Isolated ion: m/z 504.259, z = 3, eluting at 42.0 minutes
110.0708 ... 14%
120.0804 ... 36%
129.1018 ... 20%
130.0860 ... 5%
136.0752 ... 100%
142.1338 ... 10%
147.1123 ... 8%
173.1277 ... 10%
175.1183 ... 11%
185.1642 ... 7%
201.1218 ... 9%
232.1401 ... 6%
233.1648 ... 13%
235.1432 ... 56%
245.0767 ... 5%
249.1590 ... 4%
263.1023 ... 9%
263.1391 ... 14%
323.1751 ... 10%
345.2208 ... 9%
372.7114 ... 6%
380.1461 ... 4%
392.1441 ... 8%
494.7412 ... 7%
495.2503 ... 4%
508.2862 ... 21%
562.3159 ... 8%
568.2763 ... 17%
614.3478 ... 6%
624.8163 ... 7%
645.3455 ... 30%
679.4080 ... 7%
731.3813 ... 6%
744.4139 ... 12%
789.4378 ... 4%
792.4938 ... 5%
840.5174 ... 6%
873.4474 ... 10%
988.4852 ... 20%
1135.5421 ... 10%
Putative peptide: YVIFDEVHYLGR
Certainty: high
Modified residues: none
Elemental formula: C72H103N17O19
Share of listed intensity explained: 75%
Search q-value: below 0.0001
Stretches of unproven order: Y1-V2
Assigned peaks:
mz,ion
175.1183,y1
232.1401,y2
345.2208,y3
508.2862,y4
645.3455,y5
323.1751,y5(2+)
744.4139,y6
372.7114,y6(2+)
873.4474,y7
988.4852,y8
494.7412,y8(2+)
1135.5421,y9
568.2763,y9(2+)
624.8163,y10(2+)
263.1391,b2
235.1432,a2
245.0767,DE internal
263.1023,FD internal
392.1441,FDE internal
110.0708,H immonium
120.0804,F immonium
136.0752,Y immonium

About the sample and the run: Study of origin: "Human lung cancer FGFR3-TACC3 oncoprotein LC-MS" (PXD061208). Sampled organism(s): Homo sapiens. The sample: strain: A549; material: cell lysate immunoprecipitate; genotype: FGFR3 overexpression; extract: anti-FLAG immunoprecipitation. Digestion enzyme: trypsin. For these measurements the instrument was Orbitrap Exploris 480 and fragmentation was done by HCD.